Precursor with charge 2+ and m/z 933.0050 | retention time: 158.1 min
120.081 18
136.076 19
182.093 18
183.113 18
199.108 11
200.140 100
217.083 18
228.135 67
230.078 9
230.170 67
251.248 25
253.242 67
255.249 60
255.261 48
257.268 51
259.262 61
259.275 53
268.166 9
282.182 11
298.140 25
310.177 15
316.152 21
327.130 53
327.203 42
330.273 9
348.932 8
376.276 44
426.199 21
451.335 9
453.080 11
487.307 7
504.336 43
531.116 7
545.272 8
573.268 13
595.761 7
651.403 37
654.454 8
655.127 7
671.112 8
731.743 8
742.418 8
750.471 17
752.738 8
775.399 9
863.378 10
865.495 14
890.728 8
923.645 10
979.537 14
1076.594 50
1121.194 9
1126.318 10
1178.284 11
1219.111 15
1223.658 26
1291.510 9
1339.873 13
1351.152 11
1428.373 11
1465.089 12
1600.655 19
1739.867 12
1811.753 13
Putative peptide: NLVSEVFPNDVFQK[TMT6plex], probability 99%
Modifications: a TMT 6/10/11-plex tag on K14
Theoretical neutral mass: 1863.9934 Da
Cleavages seen: 10 of 13
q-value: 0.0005
Protein match: Uncharacterized protein (MGAL_10B040977, A0A8B6FPG3)
Residues: 31-44
Precursor neutral mass: 1863.995 Da
Peak assignments: 120.081 imm F | 200.140 a2 | 228.135 b2 | 230.170 tag ion | 298.140 int(VSE-18) | 310.177 b3-17 | 316.152 int(VSE) | 327.130 int(PND) | 327.203 b3 | 376.276 y1 | 426.199 int(PNDV) | 487.307 y2-17 | 504.336 y2 | 573.268 int(PNDVF) | 651.403 y3 | 750.471 y4 | 865.495 y5 | 979.537 y6 | 1076.594 y7 | 1223.658 y8

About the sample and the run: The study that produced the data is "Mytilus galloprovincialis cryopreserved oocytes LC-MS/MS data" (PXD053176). organism=Mytilus galloprovincialis. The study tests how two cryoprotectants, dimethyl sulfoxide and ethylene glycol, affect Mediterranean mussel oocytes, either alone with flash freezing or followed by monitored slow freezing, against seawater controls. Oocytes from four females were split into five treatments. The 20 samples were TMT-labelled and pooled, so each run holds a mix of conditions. Sample conditions: material: oocytes; multiplexed conditions: seawater control, DMSO 1.5 M, ethylene glycol 1.5 M, each cryoprotectant with flash freezing or monitored slow freezing; fraction: 4. Digestion was done with trypsin. Data acquired on LTQ Orbitrap Elite.